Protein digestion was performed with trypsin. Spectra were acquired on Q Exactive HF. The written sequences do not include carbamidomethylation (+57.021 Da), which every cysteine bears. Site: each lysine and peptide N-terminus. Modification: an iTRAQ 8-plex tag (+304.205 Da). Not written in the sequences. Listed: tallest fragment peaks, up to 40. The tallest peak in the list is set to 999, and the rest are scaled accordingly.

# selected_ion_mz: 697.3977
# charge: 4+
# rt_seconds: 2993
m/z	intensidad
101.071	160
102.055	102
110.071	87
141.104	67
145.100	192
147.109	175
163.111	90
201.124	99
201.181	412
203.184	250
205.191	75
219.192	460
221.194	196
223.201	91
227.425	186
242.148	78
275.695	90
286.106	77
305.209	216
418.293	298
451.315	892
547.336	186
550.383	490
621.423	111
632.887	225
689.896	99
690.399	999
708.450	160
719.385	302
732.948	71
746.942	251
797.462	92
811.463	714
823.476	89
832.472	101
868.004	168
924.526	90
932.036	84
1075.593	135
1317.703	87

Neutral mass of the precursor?
In daltons, 2785.562, from (m/z − 1.00728) × 4.

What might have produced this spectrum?
1) LEGDLKDLELQTDSAVK - 0.99

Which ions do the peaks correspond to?
Q immonium: 101.071
E immonium: 102.055
internal LQ: 242.148
y2^2+: 275.695
intact tag: 305.209
b1: 418.293
y1: 451.315
b2: 547.336
y2: 550.383
y3: 621.423
b6^2+: 632.887
b7^2+: 690.399
y4: 708.450
b4: 719.385
b8^2+: 746.942
b9^2+: 811.463
y5: 823.476
b5: 832.472
b10^2+: 868.004
y6: 924.526
b11^2+: 932.036